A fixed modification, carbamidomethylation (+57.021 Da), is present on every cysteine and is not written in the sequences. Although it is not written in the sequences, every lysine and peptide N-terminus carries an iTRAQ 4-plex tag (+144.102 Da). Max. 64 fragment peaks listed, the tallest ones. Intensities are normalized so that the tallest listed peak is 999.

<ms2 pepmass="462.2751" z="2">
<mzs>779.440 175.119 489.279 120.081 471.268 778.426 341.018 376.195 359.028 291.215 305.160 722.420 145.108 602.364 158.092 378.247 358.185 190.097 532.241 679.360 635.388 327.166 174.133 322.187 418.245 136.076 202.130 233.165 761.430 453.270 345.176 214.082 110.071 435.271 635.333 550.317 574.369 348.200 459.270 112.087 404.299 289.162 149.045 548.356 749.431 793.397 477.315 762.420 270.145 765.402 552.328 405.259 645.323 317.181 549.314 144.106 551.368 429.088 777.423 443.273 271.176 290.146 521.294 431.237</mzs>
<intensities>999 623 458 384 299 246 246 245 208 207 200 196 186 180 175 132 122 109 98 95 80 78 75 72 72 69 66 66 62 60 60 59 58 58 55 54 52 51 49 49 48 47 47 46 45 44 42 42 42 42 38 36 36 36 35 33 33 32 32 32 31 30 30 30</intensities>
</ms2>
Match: GSSLLFR
Probability: 99%
Chemical formula: C39[13C]3H70N11[15N]O11
Mass error: -0.2 ppm
Intensity explained: 50%
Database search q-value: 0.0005
Source protein: Mitochondrial carrier homolog 1 (Mtch1, Q791T5)
Position in protein: 372-378
Species: Mus musculus
Labelled peaks:
  112.087 imm R-NH3
  120.081 imm F
  145.108 intact tag
  158.092 y1-NH3
  175.119 y1
  202.130 b1
  289.162 b2
  305.160 y2-NH3
  322.187 y2
  348.200 a3
  358.185 b3-H2O
  376.195 b3
  418.245 y3-NH3
  435.271 y3
  453.270 prec-H2O^2
  471.268 b4-H2O
  489.279 b4
  548.356 y4
  574.369 a5
  602.364 b5
  635.388 y5
  722.420 y6
  749.431 b6

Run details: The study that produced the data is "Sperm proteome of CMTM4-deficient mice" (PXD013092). This sample is of Mus musculus origin. Experimental condition: material: sperm; itraq mix: Cmtm4 knockout and wild type. Digest: trypsin. Instrument: Q Exactive.